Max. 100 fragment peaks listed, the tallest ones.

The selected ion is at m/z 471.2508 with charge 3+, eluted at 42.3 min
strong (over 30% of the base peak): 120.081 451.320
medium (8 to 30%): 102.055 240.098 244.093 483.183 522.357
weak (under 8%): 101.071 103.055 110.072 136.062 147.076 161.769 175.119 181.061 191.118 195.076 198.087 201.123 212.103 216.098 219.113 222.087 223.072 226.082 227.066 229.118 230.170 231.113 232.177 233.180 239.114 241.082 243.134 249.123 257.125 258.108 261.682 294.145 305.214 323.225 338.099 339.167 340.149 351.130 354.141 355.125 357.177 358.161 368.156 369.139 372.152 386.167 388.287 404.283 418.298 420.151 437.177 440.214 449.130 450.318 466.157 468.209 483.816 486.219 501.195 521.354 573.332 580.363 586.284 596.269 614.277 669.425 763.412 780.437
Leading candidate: EQQDLEFAK(+304.21) - 0.99
Molecular formula: C56[13C]7H99N13[15N]2O21
Monoisotopic mass: 1410.7315 Da
Error: -0.7 ppm
Backbone bonds with an ion: 7 of 8
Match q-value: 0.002
Protein match: 26S proteasome non-ATPase regulatory subunit 3 (PSMD3, O43242)
Location: 515-523
Taxon: Homo sapiens
Assigned peaks:
451.320 → y1
522.357 → y2
261.682 → y2++
669.425 → y3
258.108 → b2
386.167 → b3
501.195 → b4
614.277 → b5
240.098 → b2-H2O
241.082 → b2-NH3
368.156 → b3-H2O
369.139 → b3-NH3
483.183 → b4-H2O
596.269 → b5-H2O
102.055 → a1
586.284 → a5
191.118 → int FA-CO
201.123 → int DL-CO
216.098 → int QD-CO
219.113 → int FA
229.118 → int DL
243.134 → int LE
244.093 → int QD
257.125 → int QQ
340.149 → int DLE-H2O
357.177 → int QDL
358.161 → int DLE
372.152 → int QQD
486.219 → int QDLE
101.071 → immonium Q
120.081 → immonium F
305.214 → whole tag

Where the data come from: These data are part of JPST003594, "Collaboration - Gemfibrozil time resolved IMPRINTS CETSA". The analysed material came from Homo sapiens. Experimental condition: strain: PC3; fraction: 18. Proteins were cut into peptides with trypsin. Spectra were acquired by HCD fragmentation; the instrument was Q Exactive.